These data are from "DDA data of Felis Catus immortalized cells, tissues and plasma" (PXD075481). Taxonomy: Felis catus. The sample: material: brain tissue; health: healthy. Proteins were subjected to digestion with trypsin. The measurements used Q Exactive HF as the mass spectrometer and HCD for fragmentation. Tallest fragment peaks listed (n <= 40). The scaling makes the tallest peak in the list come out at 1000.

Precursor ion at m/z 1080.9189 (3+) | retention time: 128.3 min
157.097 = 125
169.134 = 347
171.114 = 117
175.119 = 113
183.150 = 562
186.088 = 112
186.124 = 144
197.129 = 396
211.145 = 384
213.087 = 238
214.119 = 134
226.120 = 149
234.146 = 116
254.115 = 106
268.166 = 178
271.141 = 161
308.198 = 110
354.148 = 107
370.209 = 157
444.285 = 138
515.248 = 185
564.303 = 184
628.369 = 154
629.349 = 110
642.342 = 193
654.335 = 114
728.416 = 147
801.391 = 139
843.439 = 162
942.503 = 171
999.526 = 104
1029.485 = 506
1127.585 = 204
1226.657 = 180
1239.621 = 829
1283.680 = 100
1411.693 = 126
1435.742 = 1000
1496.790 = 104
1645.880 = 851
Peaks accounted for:
  175.119 y1 +R
  801.391 y7
  1029.485 y9 +PM
  515.248 y9++
  1239.621 y11 +PL
  1435.742 y13 +PV
  1645.880 y15 +PI
  728.416 b6
  843.439 b7 +D
  942.503 b8 +V
  999.526 b9 +G
  1127.585 b10 +Q
  564.303 b10++
  1226.657 b11 +V
  1283.680 b12 +G
  642.342 b12++
  1496.790 b14 +VN
  157.097 int. VG
  169.134 int. VP-CO
  183.150 int. PI-CO
  186.088 int. GQ
  186.124 int. VN-CO
  197.129 int. VP
  211.145 int. PI
  214.119 int. VN
  271.141 int. GVN
  308.198 int. PIP
  370.209 int. VGVN
First choice: KYSHLVDVGQVGVNVPIPVPLPMFSFTGSR (near certain)
PTMs: none | Chemical formula: C150H234N38O40S | Matched intensity: 83% | Bonds covered: 14 of 29 | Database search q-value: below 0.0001 | Protein: methylmalonate-semialdehyde dehydrogenase (CoA acylating) (ALDH6A1, A0ABI8AAA9) | Position in protein: 494-523 | Order not fixed by the main ion series: K1-V6, V13-N14, P16-I17, P18-V19, P20-L21, P22-M23, F24-S29